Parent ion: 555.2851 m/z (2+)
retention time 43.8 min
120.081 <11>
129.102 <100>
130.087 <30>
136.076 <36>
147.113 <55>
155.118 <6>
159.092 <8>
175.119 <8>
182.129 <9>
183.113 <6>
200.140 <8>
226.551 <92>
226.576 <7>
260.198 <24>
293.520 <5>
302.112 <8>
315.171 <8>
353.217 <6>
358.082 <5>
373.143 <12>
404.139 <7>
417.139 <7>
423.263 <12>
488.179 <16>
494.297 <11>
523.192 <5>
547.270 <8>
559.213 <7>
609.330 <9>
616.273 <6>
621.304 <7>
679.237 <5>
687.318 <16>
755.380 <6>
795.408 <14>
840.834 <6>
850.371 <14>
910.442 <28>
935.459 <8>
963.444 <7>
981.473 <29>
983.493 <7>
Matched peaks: {"129.102": "y1-H2O", "147.113": "y1", "136.076": "immonium Y", "130.087": "y1-NH3", "981.473": "y8", "910.442": "y7", "260.198": "y2", "488.179": "ADWD internal", "687.318": "b6", "850.371": "b7", "795.408": "y6", "423.263": "y3", "494.297": "y4", "609.330": "y5", "182.129": "b2-H2O", "302.112": "DW internal", "159.092": "immonium W", "315.171": "b3", "200.140": "b2", "963.444": "b8", "616.273": "b5", "183.113": "b2-NH3"}
Match: KADWDAYLK 99%
Modified residues: none
Chemical formula: C52H76N12O15
Theoretical neutral mass: 1108.5553 Da
Mass error: +0.3 ppm
Backbone bonds with an ion: 8 of 8
Protein match: 5-methyltetrahydropteroyltriglutamate--homocysteine S-methyltransferase (FOMPIDRAFT_1022298, S8EFF6)
Stretches of unproven order: none

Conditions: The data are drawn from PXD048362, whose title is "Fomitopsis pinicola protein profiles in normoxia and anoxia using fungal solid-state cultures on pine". The sample was prepared from Fomitopsis pinicola. Shotgun proteomics compared the brown-rot fungus Fomitopsis pinicola grown in solid-state culture on pine wood under normoxia (air) and anoxia (nitrogen). The aim was to characterise the molecular changes, including wood-degrading enzymes, induced by each atmosphere. Digestion: trypsin. For these measurements the instrument was Orbitrap Exploris 480.